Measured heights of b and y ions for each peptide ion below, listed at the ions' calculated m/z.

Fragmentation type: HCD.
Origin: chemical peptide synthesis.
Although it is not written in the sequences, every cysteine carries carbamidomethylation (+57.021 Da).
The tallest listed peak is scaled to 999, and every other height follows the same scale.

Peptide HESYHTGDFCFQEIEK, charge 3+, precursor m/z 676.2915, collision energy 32
1381.53 [96] = b11 / 1373.60 [282] = y11 /
1272.56 [419] = y10 / 1234.46 [175] = b10 /
1215.54 [175] = y9 / 1100.51 [345] = y8 /
1074.43 [182] = b9 / 953.44 [474] = y7 /
945.40 [106] = y15++ / 927.36 [244] = b8 /
880.88 [91] = y14++ / 819.82 [503] = b13++ /
793.41 [530] = y6 / 755.30 [534] = b12++ /
691.27 [307] = b11++ / 654.26 [292] = b5 /
646.34 [230] = y5 / 617.73 [731] = b10++ /
537.72 [270] = b9++ / 518.28 [222] = y4 /
517.20 [558] = b4 / 464.18 [999] = b8++ /
389.24 [292] = y3 / 378.16 [449] = b6++ /
354.14 [170] = b3 / 327.64 [658] = b5++ /
276.16 [349] = y2 / 267.11 [642] = b2 /
147.11 [448] = y1

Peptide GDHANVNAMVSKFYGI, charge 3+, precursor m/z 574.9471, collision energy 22
1015.53 [101] = y9 / 1009.45 [85] = b10 /
944.49 [255] = y8 / 910.38 [440] = b9 /
813.45 [955] = y7 / 796.37 [98] = b15++ /
779.34 [839] = b8 / 767.86 [93] = b14++ /
714.38 [999] = y6 / 708.31 [169] = b7 /
686.33 [104] = b13++ / 627.35 [147] = y5 /
594.26 [144] = b6 / 565.29 [64] = y10++ /
505.23 [53] = b10++ / 499.26 [55] = y4 /
472.75 [44] = y8++ / 455.70 [167] = b9++ /
407.23 [116] = y7++ / 390.18 [317] = b8++ /
354.66 [115] = b7++ / 189.12 [189] = y2 /
132.10 [206] = y1

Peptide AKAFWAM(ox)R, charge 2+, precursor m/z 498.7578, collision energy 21
797.38 [999] = y6 / 726.34 [347] = y5 /
604.32 [55] = b5 / 579.27 [260] = y4 /
463.24 [156] = y7++ / 418.24 [65] = b4 /
393.19 [102] = y3 / 322.15 [19] = y2 /
271.18 [110] = b3 / 200.14 [512] = b2 /
175.12 [15] = y1

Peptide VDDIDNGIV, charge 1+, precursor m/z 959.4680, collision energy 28
729.30 [999] = b7 / 672.28 [125] = b6 /
558.24 [402] = b5 / 330.13 [926] = b3 /
231.17 [35] = y2 / 215.10 [54] = b2

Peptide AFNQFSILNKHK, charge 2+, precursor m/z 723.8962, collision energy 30
1228.68 [202] = y10 / 1114.64 [178] = y9 /
986.58 [995] = y8 / 839.51 [999] = y7 /
752.48 [246] = y6 / 695.31 [70] = b6 /
688.38 [261] = y11++ / 639.39 [426] = y5 /
614.84 [576] = y10++ / 608.28 [85] = b5 /
557.82 [77] = y9++ / 526.31 [240] = y4 /
461.21 [175] = b4 / 412.27 [110] = y3 /
333.16 [258] = b3 / 284.17 [536] = y2 /
219.11 [457] = b2 / 147.11 [241] = y1

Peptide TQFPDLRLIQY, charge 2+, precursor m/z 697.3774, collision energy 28
1212.67 [21] = b10 / 1164.64 [486] = y9 /
1084.61 [179] = b9 / 1017.57 [850] = y8 /
971.53 [34] = b8 / 920.52 [47] = y7 /
858.45 [19] = b7 / 805.49 [155] = y6 /
702.35 [7] = b6 / 692.41 [33] = y5 /
646.85 [6] = y10++ / 606.84 [45] = b10++ /
582.82 [186] = y9++ / 542.81 [20] = b9++ /
509.29 [71] = y8++ / 486.27 [16] = b8++ /
474.23 [3] = b4 / 429.73 [5] = b7++ /
423.22 [8] = y3 / 377.18 [260] = b3 /
310.14 [88] = y2 / 230.11 [999] = b2 /
182.08 [35] = y1